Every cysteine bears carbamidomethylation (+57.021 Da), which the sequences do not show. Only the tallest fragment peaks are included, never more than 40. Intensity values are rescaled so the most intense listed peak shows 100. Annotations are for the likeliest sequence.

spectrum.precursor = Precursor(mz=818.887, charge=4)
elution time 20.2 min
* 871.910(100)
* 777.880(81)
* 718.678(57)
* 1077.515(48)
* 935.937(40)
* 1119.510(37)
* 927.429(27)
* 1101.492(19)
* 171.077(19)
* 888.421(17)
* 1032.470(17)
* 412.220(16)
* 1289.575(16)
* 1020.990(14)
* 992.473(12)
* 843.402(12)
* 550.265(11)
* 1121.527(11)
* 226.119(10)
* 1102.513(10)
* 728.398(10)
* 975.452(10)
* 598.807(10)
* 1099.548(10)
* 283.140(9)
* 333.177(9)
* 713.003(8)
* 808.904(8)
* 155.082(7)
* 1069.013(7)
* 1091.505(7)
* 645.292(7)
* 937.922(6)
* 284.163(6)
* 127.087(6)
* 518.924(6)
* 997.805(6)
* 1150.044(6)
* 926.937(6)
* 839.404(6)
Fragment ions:
ion	m/z
y3+ +GEK	333.177
y7+	728.398
y12+	1099.548
y16++	777.880
y16+++	518.924
y17++ +M	843.402
y18++ +G	871.910
y19++ +Q	935.937
y20++ +L	992.473
y21++ +G	1020.990
y22++ +P[+15.9949]	1077.515
y22+++	718.678
y30+++	927.429
b2+ +GP	155.082
b3+ +A	226.119
b4+ +G	283.140
b7+ +PP[+15.9949]G	550.265
b11+	888.421
b12+ +S	975.452
b13+ +G	1032.470
b14+ +S	1119.510
b16+ +P[+15.9949]G	1289.575
y19-H2O++	926.937
y22-NH3++	1069.013
b14-H2O+	1101.492
a2+	127.087
a14+	1091.505
P[+15.9949]G internal	171.077
P[+15.9949]GLQ internal	412.220
First choice: GPAGPP[+15.9949]GPP[+15.9949]GASGSP[+15.9949]GLQGMP[+15.9949]GERGGP[+15.9949]GSP[+15.9949]GPKGEK
Confidence: medium, 65%
Measured neutral mass: 3271.519 Da

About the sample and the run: Sample species: Mus musculus. Recorded for this sample: material: extracellular matrix deposited by neonatal dermal fibroblasts; genotype: Spag17 heterozygous; extract: decellularized matrix, urea solubilized, deglycosylated, Lys-C/trypsin digest. The sample was digested using trypsin. Instrument for these spectra: LTQ Orbitrap Velos.